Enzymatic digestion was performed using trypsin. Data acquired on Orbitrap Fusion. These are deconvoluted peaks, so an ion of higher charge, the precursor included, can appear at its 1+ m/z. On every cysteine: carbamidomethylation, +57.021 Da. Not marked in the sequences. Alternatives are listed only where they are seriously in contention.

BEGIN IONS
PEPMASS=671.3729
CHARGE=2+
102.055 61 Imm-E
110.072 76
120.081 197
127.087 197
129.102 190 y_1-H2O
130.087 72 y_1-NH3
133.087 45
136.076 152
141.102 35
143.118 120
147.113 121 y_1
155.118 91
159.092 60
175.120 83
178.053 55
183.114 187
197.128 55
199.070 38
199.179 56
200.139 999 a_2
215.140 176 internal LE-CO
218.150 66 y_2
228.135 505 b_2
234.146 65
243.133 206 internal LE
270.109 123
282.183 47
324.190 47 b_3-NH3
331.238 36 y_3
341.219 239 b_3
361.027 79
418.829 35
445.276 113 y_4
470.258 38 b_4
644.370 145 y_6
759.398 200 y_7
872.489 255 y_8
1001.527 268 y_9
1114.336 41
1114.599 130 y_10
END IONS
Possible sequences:
* NLLEIDAQNLAK - confident, 99%
Calculated monoisotopic mass: 1340.7300 Da
Precursor error: +0.9 ppm
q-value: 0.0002
Precursor neutral mass: 1340.731 Da
Order not fixed by the main ion series: N1-L2, A7-Q8